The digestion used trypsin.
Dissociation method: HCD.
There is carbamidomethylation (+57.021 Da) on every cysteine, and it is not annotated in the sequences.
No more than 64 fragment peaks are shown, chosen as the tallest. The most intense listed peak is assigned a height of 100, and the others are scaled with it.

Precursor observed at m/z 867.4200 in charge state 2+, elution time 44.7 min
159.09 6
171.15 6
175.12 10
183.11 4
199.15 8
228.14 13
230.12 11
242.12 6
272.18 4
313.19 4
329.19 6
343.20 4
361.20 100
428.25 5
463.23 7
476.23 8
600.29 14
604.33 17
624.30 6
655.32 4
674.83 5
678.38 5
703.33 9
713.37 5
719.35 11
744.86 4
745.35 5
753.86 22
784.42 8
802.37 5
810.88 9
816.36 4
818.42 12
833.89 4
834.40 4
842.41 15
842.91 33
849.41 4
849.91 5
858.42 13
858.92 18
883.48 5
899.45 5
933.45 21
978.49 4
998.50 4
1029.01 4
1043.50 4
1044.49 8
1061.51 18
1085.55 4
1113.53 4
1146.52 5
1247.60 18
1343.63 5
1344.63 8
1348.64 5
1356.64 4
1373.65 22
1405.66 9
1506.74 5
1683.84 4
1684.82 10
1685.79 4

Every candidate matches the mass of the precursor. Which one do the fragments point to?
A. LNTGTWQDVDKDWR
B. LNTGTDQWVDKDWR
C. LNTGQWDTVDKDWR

LNTGTWQDVDKDWR, choice A. How many b and y ions match? 19 for A, 17 for B and 15 for C.

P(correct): 99%
Ions assigned: 159.09 (immonium W), 175.12 (y1), 228.14 (b2), 329.19 (b3), 343.20 (internal-VDK), 361.20 (y2), 476.23 (y3), 604.33 (y4), 624.30 (y9++), 655.32 (b6-H2O), 674.83 (y10++), 703.33 (y11++), 719.35 (y5), 744.86 (y12-H2O++), 753.86 (y12++), 802.37 (y13-NH3++), 810.88 (y13++), 818.42 (y6), 858.42 (precursor-H2O++), 858.92 (precursor-NH3++), 933.45 (y7), 1043.50 (y8-H2O), 1044.49 (y8-NH3), 1061.51 (y8), 1247.60 (y9), 1348.64 (y10), 1373.65 (b12), 1405.66 (y11)